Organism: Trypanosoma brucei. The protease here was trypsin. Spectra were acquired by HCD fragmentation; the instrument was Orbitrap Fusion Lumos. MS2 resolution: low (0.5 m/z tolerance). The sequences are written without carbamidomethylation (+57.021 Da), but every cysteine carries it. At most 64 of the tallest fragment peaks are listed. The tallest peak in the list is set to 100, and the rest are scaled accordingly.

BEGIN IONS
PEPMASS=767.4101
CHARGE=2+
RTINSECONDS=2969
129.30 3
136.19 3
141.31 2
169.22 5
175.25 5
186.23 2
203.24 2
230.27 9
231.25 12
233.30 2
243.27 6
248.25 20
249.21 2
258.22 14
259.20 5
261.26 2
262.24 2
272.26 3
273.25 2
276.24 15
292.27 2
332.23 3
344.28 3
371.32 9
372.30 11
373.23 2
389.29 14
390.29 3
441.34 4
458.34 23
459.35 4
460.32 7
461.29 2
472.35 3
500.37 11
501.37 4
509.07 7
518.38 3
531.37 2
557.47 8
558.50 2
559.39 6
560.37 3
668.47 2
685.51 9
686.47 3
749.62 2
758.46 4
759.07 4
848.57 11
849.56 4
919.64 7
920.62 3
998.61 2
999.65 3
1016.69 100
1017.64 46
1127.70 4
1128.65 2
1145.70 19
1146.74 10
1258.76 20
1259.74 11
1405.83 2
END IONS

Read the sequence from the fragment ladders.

The precursor at m/z 767.4101, charge 2+, has a neutral mass of 1532.806 Da.

In the y series, reading runs from the C-terminus and begins at water plus a proton (19.018):
y1 175.25: +156.23 = R
y2 262.24: +86.99 = S
y4 458.34: +196.10 = possibly P + V
y5 557.47: +99.13 = V
y6 685.51: +128.04 = K/Q
y7 848.57: +163.06 = Y
y8 919.64: +71.07 = A
y9 1016.69: +97.05 = P
y10 1145.70: +129.01 = E
y11 1258.76: +113.06 = L/I
y12 1405.83: +147.07 = F
From: last y ion; to: whole peptide (MH+); difference: 127.98 = K/Q

b ladder as read from the N-terminus, with a proton (1.007) as the base:
b2 276.24: +275.23 = possibly C(+57.02) + D, or F + K/Q, or K/Q + M(+15.99)
b3 389.29: +113.05 = L/I
b4 518.38: +129.09 = E
b6 686.47: +168.09 = possibly A + P

From these steps alone: (K/Q)FLEPAY(K/Q)V[196.10 Da]SR. Each L may be isoleucine.

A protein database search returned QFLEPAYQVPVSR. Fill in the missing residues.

Gap 196.10 -> PV (196.121)
Whole peptide: calculated 1532.799 Da, measured 1532.806.

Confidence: 99%
Ions assigned: 136.19: Imm-Y; 175.25: y1; 248.25: a2; 258.22: b2-H2O; 262.24: y2; 276.24: b2; 344.28: y3-NH3; 371.32: b3-H2O; 372.30: b3-NH3; 373.23: b3-NH3 iso1; 389.29: b3; 390.29: b3 iso1; 441.34: y4-NH3; 458.34: y4; 459.35: y4 iso1; 460.32: y8^2; 500.37: b4-H2O; 509.07: y9^2; 518.38: b4; 557.47: y5; 558.50: y5 iso1; 685.51: y6; 686.47: b6; 758.46: parent-H2O^2; 848.57: y7; 919.64: y8; 920.62: y8 iso1; 998.61: y9-H2O; 999.65: y9-NH3; 1016.69: y9; 1017.64: y9 iso1; 1127.70: y10-H2O; 1145.70: y10; 1146.74: y10 iso1; 1258.76: y11; 1259.74: y11 iso1; 1405.83: y12